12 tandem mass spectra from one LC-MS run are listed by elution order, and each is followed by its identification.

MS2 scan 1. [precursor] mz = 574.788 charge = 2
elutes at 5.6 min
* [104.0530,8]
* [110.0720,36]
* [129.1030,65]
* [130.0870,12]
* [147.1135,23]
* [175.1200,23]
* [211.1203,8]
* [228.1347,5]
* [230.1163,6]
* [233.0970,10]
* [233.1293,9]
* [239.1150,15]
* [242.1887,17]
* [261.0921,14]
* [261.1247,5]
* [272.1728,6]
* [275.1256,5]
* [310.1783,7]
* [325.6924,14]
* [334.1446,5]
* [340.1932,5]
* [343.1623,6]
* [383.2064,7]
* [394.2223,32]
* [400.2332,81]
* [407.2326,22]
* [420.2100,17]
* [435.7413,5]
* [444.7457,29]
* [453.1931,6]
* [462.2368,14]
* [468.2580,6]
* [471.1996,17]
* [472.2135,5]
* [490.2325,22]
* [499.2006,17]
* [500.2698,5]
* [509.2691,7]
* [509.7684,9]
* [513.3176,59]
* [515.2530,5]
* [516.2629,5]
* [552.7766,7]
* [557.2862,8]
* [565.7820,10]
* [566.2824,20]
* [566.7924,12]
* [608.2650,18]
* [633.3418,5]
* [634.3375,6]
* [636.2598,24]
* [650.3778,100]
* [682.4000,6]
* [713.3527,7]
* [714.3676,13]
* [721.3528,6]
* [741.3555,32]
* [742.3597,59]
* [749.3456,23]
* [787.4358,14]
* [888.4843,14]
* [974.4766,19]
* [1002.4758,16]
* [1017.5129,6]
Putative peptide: METHHLPQR
Reliability: high
What each peak is: 104.0530 = imm(M), 110.0720 = imm(H), 175.1200 = y1, 211.1203 = int(TH-CO), 233.0970 = a2, 239.1150 = int(TH), 261.0921 = b2, 275.1256 = int(HH), 325.6924 = y5++, 334.1446 = a3, 383.2064 = y3-NH3, 394.2223 = y6++, 400.2332 = y3, 435.7413 = y7-H2O++, 444.7457 = y7++, 499.2006 = b4, 509.2691 = y8++, 513.3176 = y4, 565.7820 = precursor-H2O++, 608.2650 = a5, 636.2598 = b5, 650.3778 = y5, 721.3528 = a6, 749.3456 = b6, 787.4358 = y6, 888.4843 = y7

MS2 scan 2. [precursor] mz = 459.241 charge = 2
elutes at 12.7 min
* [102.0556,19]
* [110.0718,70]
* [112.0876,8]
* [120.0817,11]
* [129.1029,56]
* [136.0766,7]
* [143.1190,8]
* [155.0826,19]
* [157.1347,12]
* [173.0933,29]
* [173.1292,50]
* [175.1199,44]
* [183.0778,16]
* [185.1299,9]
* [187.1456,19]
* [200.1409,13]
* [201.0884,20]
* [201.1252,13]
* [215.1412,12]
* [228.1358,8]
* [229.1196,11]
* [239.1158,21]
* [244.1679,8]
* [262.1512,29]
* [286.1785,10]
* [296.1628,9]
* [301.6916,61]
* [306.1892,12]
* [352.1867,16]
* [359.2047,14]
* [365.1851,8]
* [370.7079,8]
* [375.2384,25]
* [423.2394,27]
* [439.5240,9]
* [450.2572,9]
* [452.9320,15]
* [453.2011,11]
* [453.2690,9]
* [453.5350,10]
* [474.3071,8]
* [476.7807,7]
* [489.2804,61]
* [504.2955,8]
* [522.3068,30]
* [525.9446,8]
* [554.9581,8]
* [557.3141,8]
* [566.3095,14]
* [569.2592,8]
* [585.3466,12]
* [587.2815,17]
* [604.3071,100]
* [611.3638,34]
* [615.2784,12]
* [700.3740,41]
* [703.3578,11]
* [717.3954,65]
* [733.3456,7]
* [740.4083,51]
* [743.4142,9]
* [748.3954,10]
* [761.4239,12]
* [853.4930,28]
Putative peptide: EALDNLSR
Reliability: high
What each peak is: 102.0556 = a1, 112.0876 = imm(R-NH3), 173.0933 = a2, 175.1199 = y1, 183.0778 = b2-H2O, 201.0884 = b2, 262.1512 = y2, 286.1785 = a3, 296.1628 = b3-H2O, 359.2047 = y6++, 375.2384 = y3, 489.2804 = y4, 587.2815 = y5-NH3, 604.3071 = y5, 700.3740 = y6-NH3, 717.3954 = y6
Apparently also in the isolation window: HTLAVLEGRPGPK/3 at m/z 458.94, with 239.1158 = b2, 244.1679 = y2, 423.2394 = b4, 522.3068 = b5, 611.3638 = y6, 740.4083 = y7, 853.4930 = y8

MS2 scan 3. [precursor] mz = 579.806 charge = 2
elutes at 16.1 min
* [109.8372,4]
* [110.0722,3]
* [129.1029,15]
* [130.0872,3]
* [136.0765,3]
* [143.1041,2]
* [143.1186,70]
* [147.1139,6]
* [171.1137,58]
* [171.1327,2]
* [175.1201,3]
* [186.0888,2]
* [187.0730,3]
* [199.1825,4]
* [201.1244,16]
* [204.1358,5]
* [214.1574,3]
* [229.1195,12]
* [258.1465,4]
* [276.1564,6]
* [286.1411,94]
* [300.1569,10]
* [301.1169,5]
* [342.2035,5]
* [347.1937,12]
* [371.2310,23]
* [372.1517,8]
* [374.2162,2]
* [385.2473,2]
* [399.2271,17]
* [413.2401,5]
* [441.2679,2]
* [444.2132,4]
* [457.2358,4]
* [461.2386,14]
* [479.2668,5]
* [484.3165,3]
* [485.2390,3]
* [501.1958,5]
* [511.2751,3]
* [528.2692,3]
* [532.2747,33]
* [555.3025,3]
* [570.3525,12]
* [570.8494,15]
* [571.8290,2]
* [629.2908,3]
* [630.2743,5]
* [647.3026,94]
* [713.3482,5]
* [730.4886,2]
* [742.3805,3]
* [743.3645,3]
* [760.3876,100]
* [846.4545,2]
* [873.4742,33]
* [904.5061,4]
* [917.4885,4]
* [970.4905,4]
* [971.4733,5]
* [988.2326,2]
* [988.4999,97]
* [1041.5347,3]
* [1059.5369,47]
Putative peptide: VADLIDANAEK
Reliability: high
What each peak is: 129.1029 = y1-H2O, 130.0872 = y1-NH3, 143.1186 = a2, 147.1139 = y1, 171.1137 = b2, 186.0888 = int(AN), 187.0730 = int(AD), 201.1244 = int(DL-CO), 229.1195 = int(DL), 258.1465 = a3, 276.1564 = y2, 286.1411 = b3, 300.1569 = int(ADL), 301.1169 = int(DAN), 342.2035 = int(DLI), 347.1937 = y3, 371.2310 = a4, 372.1517 = int(DANA), 399.2271 = b4, 413.2401 = int(ADLI), 444.2132 = y4-NH3, 461.2386 = y4, 532.2747 = y5, 629.2908 = y6-H2O, 630.2743 = y6-NH3, 647.3026 = y6, 742.3805 = y7-H2O, 743.3645 = y7-NH3, 760.3876 = y7, 873.4742 = y8, 970.4905 = y9-H2O, 971.4733 = y9-NH3, 988.4999 = y9, 1041.5347 = y10-H2O, 1059.5369 = y10

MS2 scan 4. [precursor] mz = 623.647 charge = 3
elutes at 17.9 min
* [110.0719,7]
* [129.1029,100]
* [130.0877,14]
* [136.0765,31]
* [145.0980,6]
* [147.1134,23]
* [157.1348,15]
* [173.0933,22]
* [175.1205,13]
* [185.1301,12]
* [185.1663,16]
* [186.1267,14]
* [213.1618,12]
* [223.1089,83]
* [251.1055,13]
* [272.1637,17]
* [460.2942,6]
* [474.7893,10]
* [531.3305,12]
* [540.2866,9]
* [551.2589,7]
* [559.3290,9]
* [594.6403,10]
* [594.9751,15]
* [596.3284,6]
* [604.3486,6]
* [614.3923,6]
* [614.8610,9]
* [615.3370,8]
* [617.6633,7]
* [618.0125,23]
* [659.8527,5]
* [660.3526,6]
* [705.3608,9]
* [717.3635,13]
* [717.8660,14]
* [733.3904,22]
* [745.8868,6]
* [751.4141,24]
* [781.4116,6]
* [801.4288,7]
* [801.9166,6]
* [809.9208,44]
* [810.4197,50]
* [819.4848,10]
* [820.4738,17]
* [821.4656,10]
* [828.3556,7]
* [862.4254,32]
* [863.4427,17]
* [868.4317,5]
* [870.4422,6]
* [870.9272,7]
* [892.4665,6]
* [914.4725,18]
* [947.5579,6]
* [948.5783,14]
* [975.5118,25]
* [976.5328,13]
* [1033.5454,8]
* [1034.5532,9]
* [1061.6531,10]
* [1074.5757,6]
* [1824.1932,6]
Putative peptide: SYGKDFEKYYQNAKK
Reliability: high
What each peak is: 129.1029 = y1-H2O, 130.0877 = y1-NH3, 136.0765 = imm(Y), 147.1134 = y1, 223.1089 = a2, 251.1055 = b2, 460.2942 = y4, 540.2866 = y13+++, 551.2589 = b9-NH3++, 594.6403 = y14+++, 594.9751 = y14+++ isotope, 659.8527 = y10++, 660.3526 = y10++ isotope, 717.3635 = y11++, 717.8660 = y11++ isotope, 751.4141 = y6, 781.4116 = y12++, 809.9208 = y13++, 810.4197 = y13++ isotope, 914.4725 = y7

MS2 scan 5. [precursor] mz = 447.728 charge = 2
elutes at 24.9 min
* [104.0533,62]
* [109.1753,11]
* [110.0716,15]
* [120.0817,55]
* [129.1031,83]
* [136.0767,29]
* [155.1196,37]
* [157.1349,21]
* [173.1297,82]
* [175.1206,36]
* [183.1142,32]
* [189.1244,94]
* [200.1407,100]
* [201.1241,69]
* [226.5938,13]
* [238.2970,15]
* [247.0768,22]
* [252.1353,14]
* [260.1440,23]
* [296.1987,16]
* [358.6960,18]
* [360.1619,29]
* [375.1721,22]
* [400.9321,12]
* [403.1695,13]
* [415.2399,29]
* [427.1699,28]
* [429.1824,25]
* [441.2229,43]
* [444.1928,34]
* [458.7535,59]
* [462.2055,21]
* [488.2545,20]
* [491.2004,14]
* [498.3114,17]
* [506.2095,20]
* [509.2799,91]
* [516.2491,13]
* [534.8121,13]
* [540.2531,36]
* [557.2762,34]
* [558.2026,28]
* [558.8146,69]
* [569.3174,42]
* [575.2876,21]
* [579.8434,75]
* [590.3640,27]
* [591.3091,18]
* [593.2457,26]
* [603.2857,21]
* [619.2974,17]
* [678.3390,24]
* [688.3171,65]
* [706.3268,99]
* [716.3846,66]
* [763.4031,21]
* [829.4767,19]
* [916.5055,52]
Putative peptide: MKDMLSLG
Reliability: high
What each peak is: 104.0533 = imm(M), 189.1244 = y2, 260.1440 = b2, 360.1619 = int(DML), 375.1721 = b3, 488.2545 = int(KDML), 506.2095 = b4, 619.2974 = b5, 678.3390 = a6, 688.3171 = b6-H2O, 706.3268 = b6, 763.4031 = y7
Apparently also in the isolation window: NIVTSLFKHER/3 at m/z 448.59, with 175.1206 = y1, 441.2229 = y3, 569.3174 = y4, 716.3846 = y5, 829.4767 = y6, 916.5055 = y7

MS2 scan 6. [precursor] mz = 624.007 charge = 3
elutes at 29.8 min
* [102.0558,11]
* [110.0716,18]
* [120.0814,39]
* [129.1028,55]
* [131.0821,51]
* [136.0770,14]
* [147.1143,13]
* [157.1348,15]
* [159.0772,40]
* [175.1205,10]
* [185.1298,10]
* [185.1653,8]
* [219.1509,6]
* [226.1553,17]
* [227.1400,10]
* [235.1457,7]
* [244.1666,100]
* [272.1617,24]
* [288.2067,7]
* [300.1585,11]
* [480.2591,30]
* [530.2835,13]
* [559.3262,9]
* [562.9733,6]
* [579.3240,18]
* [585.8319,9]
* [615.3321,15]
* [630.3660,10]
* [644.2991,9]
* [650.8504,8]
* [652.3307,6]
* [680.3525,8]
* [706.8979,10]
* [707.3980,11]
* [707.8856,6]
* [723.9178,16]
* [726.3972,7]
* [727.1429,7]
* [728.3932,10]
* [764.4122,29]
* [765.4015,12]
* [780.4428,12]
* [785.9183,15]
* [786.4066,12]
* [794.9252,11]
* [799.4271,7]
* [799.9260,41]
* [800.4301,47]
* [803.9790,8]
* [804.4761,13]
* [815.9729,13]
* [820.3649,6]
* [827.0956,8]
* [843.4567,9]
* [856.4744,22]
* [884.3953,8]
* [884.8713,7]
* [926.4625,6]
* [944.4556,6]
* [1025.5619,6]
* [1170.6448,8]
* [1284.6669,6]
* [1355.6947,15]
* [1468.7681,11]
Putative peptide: SALADLEGAAKGSDNLIPK
Reliability: fairly high
What each peak is: 102.0558 = imm(E), 129.1028 = y1-H2O, 131.0821 = a2, 147.1143 = y1, 159.0772 = b2, 226.1553 = y2-H2O, 227.1400 = y2-NH3, 244.1666 = y2, 272.1617 = b3, 300.1585 = int(LAD), 585.8319 = y12++, 706.8979 = y14++, 707.3980 = y14++ isotope, 764.4122 = y15++, 799.9260 = y16++, 800.4301 = y16++ isotope, 843.4567 = y8, 856.4744 = y17++, 1025.5619 = y10-NH3, 1170.6448 = y12

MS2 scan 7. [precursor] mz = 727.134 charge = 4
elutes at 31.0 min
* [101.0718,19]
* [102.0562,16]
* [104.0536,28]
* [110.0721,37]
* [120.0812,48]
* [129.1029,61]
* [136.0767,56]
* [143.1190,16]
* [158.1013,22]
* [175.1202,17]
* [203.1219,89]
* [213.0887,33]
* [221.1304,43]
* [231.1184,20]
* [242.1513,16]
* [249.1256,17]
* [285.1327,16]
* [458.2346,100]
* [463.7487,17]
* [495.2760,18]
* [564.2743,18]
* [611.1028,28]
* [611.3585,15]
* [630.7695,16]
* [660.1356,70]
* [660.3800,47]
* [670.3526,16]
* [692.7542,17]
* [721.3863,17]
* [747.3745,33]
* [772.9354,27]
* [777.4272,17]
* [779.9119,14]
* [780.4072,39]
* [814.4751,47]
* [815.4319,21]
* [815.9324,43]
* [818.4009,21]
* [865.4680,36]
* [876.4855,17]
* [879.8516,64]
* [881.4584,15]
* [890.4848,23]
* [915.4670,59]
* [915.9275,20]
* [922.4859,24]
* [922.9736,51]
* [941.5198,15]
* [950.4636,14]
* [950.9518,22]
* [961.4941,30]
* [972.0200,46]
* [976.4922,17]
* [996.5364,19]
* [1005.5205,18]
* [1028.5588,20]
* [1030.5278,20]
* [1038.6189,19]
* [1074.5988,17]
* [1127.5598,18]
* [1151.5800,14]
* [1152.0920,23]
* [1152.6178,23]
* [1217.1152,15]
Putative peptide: MIIHPGQVELANKLYAPDPADVEWAK
Reliability: fairly high
What each peak is: 101.0718 = imm(Q), 102.0562 = imm(E), 104.0536 = imm(M), 110.0721 = imm(H), 129.1029 = y1-H2O, 136.0767 = imm(Y), 458.2346 = y8++, 495.2760 = b4, 564.2743 = y10++, 747.3745 = y6, 772.9354 = b14++, 818.4009 = y7, 876.4855 = b8, 915.4670 = y8, 1005.5205 = b9

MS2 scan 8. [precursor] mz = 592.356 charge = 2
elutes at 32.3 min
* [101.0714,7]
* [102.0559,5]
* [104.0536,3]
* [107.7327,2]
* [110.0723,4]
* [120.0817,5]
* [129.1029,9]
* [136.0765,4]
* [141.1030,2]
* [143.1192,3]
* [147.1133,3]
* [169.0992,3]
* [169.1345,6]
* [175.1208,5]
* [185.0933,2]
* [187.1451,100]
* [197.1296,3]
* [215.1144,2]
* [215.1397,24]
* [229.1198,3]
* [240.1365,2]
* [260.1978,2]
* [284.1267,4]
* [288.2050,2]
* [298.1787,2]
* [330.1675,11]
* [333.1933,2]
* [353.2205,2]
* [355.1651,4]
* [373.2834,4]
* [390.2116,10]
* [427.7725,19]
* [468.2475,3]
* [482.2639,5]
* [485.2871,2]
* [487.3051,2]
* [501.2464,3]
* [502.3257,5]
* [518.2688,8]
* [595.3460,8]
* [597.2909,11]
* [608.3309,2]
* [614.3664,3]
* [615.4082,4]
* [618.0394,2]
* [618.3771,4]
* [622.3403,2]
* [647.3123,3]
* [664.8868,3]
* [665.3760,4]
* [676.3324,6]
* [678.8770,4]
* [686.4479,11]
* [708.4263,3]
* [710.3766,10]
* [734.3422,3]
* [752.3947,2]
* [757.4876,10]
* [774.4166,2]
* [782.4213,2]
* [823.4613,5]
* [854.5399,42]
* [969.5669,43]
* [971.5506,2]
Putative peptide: TIDPAALELLK
Reliability: high
What each peak is: 102.0559 = imm(E), 129.1029 = y1-H2O, 141.1030 = int(PA-CO), 147.1133 = y1, 169.0992 = int(PA), 187.1451 = a2, 197.1296 = b2-H2O, 215.1397 = b2, 229.1198 = int(ID), 240.1365 = int(PAA), 260.1978 = y2, 284.1267 = int(DPA), 330.1675 = b3, 353.2205 = int(PAAL), 355.1651 = int(DPAA), 373.2834 = y3, 427.7725 = y8++, 482.2639 = int(PAALE), 485.2871 = y9++, 502.3257 = y4, 595.3460 = int(PAALEL), 615.4082 = y5, 686.4479 = y6, 757.4876 = y7, 854.5399 = y8, 969.5669 = y9
Apparently also in the isolation window: PVTLVKERFPSKVGEVILGATSEQGGTR/5 at m/z 591.94, with 175.1208 = y1, 298.1787 = b3, 390.2116 = y4, 518.2688 = y5, 647.3123 = y6, 734.3422 = y7

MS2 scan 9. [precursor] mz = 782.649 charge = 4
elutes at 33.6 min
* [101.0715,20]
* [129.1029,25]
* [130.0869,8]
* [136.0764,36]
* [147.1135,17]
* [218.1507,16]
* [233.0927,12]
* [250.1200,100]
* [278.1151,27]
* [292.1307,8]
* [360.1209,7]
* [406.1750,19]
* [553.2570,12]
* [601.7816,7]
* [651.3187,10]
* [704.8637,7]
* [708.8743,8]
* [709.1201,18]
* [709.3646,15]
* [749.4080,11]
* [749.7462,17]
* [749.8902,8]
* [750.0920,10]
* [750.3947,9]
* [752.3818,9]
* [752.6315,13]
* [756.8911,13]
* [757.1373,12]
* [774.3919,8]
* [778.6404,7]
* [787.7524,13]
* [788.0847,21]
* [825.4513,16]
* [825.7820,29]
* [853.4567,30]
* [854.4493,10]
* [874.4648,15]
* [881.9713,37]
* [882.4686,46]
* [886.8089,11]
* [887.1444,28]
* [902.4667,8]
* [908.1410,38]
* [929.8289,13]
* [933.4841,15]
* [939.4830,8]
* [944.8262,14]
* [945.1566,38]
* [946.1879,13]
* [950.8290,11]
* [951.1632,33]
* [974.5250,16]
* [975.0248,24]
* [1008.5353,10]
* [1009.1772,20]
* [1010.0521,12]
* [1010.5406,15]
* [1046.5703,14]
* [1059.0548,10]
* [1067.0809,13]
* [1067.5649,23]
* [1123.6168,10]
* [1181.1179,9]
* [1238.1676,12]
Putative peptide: NYQTM[Oxidation]LDLNAGKGPVYMRTEEAIANLAK
Reliability: fairly high
What each peak is: 101.0715 = imm(Q), 129.1029 = y1-H2O, 130.0869 = y1-NH3, 136.0764 = imm(Y), 147.1135 = y1, 218.1507 = y2, 250.1200 = a2, 278.1151 = b2, 292.1307 = int(YQ), 406.1750 = b3, 749.4080 = y21+++, 749.7462 = y21+++ isotope, 787.7524 = y22+++, 788.0847 = y22+++ isotope, 825.4513 = y23+++, 825.7820 = y23+++ isotope, 853.4567 = y15++, 874.4648 = y24+++, 881.9713 = y16++, 882.4686 = y16++ isotope, 908.1410 = y25+++, 950.8290 = y26+++, 951.1632 = y26+++ isotope, 974.5250 = y18++, 975.0248 = y18++ isotope, 1010.0521 = y19++, 1067.0809 = y20++, 1123.6168 = y21++, 1181.1179 = y22++

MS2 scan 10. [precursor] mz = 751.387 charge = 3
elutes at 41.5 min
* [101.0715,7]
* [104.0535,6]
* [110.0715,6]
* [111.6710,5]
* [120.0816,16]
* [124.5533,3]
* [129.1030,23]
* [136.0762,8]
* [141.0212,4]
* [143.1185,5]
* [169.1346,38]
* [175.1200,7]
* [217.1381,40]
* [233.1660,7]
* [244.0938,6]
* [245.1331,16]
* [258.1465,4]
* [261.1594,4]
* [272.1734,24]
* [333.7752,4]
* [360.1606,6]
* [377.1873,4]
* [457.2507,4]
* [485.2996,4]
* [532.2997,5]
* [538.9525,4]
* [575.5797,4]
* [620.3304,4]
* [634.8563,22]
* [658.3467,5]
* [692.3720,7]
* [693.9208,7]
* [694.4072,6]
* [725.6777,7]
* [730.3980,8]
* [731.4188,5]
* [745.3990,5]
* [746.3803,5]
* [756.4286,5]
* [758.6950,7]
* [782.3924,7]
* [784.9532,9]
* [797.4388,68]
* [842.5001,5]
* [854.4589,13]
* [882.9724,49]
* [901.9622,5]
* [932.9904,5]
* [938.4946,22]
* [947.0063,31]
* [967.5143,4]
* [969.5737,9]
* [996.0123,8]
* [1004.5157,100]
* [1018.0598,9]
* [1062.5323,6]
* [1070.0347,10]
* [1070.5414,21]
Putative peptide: LMDQGNPLDLLERELNEPR
Reliability: high
What each peak is: 101.0715 = imm(Q), 104.0535 = imm(M), 175.1200 = y1, 217.1381 = a2, 244.0938 = int(DQ), 245.1331 = b2, 272.1734 = y2, 360.1606 = b3, 457.2507 = y7++, 634.8563 = y10++, 692.3720 = y11++, 797.4388 = y13++, 854.4589 = y14++, 882.9724 = y15++, 938.4946 = y16-NH3++, 947.0063 = y16++, 1004.5157 = y17++, 1070.0347 = y18++, 1070.5414 = y18++ isotope

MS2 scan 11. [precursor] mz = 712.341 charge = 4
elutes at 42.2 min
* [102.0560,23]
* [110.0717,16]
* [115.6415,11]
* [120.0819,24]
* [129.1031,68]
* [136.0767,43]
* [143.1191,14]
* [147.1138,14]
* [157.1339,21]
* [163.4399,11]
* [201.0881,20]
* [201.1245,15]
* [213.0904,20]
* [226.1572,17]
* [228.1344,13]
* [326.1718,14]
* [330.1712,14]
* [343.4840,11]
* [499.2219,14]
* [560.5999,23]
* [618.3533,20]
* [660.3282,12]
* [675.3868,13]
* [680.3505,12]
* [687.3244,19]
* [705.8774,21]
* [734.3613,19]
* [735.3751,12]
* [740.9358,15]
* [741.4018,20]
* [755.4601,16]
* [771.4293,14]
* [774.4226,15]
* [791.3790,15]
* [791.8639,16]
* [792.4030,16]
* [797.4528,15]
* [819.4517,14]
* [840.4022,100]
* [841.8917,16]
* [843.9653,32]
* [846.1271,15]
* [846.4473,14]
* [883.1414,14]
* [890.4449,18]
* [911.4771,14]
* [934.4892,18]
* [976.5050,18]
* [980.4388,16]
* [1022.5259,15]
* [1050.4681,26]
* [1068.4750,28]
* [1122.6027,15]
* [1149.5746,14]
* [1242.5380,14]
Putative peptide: EASNRFYEAVPDLVEHYMQEYQK
Reliability: fairly high
What each peak is: 102.0560 = a1, 110.0717 = imm(H), 120.0819 = imm(F), 129.1031 = y1-H2O, 136.0767 = imm(Y), 147.1138 = y1, 201.0881 = b2, 326.1718 = int(PDL), 499.2219 = b8++, 560.5999 = y13+++, 660.3282 = y16+++, 687.3244 = b6-H2O, 734.3613 = y11++, 791.8639 = y12++, 840.4022 = y13++, 1050.4681 = b9-H2O, 1068.4750 = b9

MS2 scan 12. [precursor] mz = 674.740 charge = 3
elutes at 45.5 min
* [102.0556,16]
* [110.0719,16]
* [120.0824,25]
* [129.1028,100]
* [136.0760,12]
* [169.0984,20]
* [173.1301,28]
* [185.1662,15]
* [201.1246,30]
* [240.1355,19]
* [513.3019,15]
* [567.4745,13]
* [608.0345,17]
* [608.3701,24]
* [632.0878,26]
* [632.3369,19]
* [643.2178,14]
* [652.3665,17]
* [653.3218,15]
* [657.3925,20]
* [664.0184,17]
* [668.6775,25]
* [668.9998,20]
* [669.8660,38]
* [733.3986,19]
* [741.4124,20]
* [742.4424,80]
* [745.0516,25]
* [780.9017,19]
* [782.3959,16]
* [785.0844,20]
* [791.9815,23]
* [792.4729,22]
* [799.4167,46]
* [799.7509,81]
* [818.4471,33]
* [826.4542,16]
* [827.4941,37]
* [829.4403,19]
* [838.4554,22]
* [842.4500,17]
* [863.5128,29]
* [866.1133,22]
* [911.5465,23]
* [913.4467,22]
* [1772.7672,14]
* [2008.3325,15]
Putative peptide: LSPAAVGLLAAFGLDRVPVR
Reliability: fairly high
What each peak is: 120.0824 = imm(F), 173.1301 = a2, 201.1246 = b2, 240.1355 = int(PAA), 608.0345 = y18+++, 608.3701 = y18+++ isotope, 657.3925 = y12++, 742.4424 = y14++, 791.9815 = y15++, 827.4941 = y16++, 911.5465 = y8

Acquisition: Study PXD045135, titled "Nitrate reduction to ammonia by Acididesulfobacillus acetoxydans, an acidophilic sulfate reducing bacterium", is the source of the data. The sample was obtained from Acididesulfobacillus acetoxydans. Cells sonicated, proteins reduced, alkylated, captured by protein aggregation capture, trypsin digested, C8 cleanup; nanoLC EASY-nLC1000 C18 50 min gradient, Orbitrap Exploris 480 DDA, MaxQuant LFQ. The sample: strain: DSM 29876; material: cells; medium: anoxic basal medium with glycerol and yeast extract; time: mid-exponential phase; treatment: sulfate as electron acceptor (20 mM sulfate). Proteolytic enzyme: trypsin. Run on Orbitrap Exploris 480, fragmented with HCD.